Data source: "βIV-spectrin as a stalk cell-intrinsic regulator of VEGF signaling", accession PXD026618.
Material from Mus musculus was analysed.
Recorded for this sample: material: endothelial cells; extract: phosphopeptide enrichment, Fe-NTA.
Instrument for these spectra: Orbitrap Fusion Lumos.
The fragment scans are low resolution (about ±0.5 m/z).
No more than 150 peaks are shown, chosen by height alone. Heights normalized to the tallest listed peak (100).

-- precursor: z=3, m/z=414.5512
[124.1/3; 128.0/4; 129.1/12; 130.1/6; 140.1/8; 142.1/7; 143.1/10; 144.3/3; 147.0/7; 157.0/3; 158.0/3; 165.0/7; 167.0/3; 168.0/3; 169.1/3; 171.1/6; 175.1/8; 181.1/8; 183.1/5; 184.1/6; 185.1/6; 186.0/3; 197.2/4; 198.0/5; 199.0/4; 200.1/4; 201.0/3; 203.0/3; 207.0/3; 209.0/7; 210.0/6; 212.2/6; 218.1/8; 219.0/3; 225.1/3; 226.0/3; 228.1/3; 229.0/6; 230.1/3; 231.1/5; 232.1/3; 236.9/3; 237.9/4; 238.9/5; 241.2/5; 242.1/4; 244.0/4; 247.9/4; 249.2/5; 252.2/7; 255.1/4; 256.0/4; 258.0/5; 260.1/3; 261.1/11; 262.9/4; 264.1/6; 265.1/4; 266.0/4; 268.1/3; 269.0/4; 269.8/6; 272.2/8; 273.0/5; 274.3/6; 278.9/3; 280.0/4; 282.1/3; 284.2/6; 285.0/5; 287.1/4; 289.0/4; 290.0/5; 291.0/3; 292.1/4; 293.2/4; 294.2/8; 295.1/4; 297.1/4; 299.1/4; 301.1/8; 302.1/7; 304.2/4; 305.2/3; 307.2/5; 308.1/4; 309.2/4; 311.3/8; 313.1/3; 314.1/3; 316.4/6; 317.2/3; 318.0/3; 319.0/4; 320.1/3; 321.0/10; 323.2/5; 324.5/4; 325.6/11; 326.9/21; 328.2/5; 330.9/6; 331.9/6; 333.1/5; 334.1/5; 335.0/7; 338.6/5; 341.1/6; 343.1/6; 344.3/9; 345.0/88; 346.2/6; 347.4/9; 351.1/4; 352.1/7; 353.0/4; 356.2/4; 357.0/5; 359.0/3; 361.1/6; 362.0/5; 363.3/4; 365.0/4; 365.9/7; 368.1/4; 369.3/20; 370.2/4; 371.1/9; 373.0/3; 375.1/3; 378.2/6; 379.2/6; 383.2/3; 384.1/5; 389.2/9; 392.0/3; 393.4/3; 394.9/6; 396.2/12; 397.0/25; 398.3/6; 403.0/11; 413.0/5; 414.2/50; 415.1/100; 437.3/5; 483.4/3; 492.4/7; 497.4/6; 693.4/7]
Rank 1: no reliable match
Measured neutral mass: 1240.632 Da